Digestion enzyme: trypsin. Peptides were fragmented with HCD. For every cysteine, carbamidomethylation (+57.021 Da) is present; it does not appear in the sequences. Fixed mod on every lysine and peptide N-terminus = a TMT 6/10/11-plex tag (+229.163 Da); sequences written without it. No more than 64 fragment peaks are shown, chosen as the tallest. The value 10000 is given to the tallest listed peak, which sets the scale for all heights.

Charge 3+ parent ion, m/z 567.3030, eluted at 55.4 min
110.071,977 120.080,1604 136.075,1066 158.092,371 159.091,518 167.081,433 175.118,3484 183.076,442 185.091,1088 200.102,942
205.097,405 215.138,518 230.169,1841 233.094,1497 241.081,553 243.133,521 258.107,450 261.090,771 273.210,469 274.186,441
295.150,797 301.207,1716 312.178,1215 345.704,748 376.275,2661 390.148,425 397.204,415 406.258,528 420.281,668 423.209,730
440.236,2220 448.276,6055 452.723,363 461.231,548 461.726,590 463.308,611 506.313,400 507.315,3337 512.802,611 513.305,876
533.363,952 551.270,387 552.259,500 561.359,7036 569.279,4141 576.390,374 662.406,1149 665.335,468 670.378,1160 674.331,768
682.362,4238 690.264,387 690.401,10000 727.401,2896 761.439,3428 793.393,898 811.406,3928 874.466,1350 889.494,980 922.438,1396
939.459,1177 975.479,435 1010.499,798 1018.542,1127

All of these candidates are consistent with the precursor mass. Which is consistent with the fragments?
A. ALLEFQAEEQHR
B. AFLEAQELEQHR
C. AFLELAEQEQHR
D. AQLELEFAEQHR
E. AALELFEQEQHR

Answer: B, AFLEAQELEQHR.

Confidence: near certain, 99%
Peak annotations:
  175.118 y1
  312.178 y2
  440.236 y3
  569.279 y4
  682.362 y5
  811.406 y6
  939.459 y7
  1010.499 y8
  301.207 b1
  448.276 b2
  561.359 b3
  690.401 b4
  761.439 b5
  889.494 b6
  1018.542 b7
  158.092 y1-NH3
  295.150 y2-NH3
  423.209 y3-NH3
  551.270 y4-H2O
  665.335 y5-NH3
  793.393 y6-H2O
  397.204 y6-H2O(2+)
  922.438 y7-NH3
  461.231 y7-H2O(2+)
  461.726 y7-NH3(2+)
  273.210 a1
  420.281 a2
  533.363 a3
  662.406 a4
  200.102 internal AQ
  215.138 internal LE-CO
  243.133 internal LE
  258.107 internal QE
  110.071 imm H
  120.080 imm F
  230.169 intact tag